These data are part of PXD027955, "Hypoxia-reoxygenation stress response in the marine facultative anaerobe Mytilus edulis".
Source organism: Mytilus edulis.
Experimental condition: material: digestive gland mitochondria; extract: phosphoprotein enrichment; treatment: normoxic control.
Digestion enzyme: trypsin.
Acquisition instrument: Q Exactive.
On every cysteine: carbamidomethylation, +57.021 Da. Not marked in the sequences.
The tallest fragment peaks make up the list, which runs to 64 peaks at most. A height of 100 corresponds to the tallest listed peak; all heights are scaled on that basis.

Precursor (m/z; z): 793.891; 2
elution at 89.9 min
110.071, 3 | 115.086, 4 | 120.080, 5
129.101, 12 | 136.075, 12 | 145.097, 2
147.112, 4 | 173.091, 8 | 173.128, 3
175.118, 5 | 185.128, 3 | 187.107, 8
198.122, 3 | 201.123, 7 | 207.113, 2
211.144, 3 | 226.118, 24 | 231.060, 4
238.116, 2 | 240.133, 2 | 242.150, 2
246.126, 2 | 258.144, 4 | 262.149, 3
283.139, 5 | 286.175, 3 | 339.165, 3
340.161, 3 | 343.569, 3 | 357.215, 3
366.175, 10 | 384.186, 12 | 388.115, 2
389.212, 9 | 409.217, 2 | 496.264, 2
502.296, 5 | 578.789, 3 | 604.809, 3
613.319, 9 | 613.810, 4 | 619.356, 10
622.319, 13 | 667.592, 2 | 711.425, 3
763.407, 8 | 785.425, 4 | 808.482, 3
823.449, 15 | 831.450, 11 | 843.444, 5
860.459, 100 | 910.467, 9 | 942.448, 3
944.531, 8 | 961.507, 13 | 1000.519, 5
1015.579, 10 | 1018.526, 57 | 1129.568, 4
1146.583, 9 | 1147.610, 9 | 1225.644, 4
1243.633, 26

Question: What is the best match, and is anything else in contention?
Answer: DDIPQGTPGSPIFSR [firm, 99%]

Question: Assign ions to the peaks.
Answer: 120.080 -> imm F; 175.118 -> y1; 198.122 -> internal PQ-CO; 211.144 -> internal IP; 226.118 -> internal PQ; 231.060 -> b2; 262.149 -> y2; 283.139 -> internal PQG; 339.165 -> internal PGSP; 384.186 -> internal PQGT; 409.217 -> y3; 613.319 -> y12-H2O^2; 613.810 -> y12-NH3^2; 619.356 -> y5; 622.319 -> y12^2; 763.407 -> y7; 860.459 -> y8; 961.507 -> y9; 1000.519 -> y10-H2O; 1018.526 -> y10; 1129.568 -> y11-NH3; 1146.583 -> y11; 1243.633 -> y12

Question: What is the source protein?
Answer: TMEM38 (MEDL_2518, A0A8S3PTQ0), residues 36 to 50.

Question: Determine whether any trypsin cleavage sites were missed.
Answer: None.

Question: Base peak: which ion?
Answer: m/z 860.459, ion y8, the last 8 residues (PGSPIFSR), charge 1+.

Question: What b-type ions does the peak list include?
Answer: b2.